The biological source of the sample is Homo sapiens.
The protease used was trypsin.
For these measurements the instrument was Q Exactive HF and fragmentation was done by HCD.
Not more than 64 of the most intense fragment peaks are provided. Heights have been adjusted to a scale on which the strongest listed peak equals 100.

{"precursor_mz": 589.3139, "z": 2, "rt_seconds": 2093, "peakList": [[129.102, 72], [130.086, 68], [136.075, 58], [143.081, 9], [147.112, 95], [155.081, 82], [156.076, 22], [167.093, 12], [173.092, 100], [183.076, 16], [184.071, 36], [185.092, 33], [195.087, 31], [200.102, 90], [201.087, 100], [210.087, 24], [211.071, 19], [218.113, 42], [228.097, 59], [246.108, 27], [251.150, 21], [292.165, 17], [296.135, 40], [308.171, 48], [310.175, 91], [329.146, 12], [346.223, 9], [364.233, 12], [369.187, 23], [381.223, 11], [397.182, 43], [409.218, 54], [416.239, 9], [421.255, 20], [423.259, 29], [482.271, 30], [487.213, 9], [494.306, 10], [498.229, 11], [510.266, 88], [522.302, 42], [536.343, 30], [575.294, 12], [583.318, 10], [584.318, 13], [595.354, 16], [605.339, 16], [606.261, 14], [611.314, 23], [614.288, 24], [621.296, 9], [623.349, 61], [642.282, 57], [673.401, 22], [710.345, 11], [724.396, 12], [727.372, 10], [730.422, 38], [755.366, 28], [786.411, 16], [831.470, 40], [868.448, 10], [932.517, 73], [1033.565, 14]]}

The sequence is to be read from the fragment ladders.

Precursor m/z 589.3139, charge 2+, neutral mass 1176.613 Da.

Beginning at water plus a proton (19.018), read the y ions from the C-terminus:
y1 147.112: +128.094 = K
y2 310.175: +163.063 = Y
y3 423.259: +113.084 = L/I
y4 536.343: +113.084 = L/I
y5 673.401: +137.058 = H
y6 730.422: +57.021 = G
y7 831.470: +101.048 = T
y8 932.517: +101.047 = T
y9 1033.565: +101.048 = T
From the final y ion to the whole peptide (MH+): 144.06 = S with the terminal +57.02

b series read N-terminus first; origin at a proton (1.007):
b2 246.108: +245.101 = a gap that fits M + N (order open)
b ion 642.282: +396.174 = unidentified residues
b ion 755.366: +113.084 = L/I
b ion 868.448: +113.082 = L/I
Last b -> MH+ - H2O (whole peptide): 291.16 = a gap that fits K + Y (order open)

This spectrum was matched to [Carbamidomethyl]-STTTGHLIYK, which has a computed mass of 1176.614 Da. These steps cannot tell L from I.

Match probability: 0.90
Ion assignments: 147.11 y1; 310.18 y2; 423.26 y3; 536.34 y4; 673.40 y5; 730.42 y6; 831.47 y7; 416.24 y7^2+; 932.52 y8; 1033.57 y9; 246.11 b2; 642.28 b6; 755.37 b7; 868.45 b8; 129.10 y1-18; 130.09 y1-17; 292.17 y2-18; 228.10 b2-18; 329.15 b3-18; 487.21 b5-18; 218.11 a2; 614.29 a6; 727.37 a7; 296.14 internal TGH; 308.17 internal GHL; 364.23 internal HLI; 397.18 internal TTGH; 409.22 internal TGHL; 421.26 internal GHLI; 136.08 immonium Y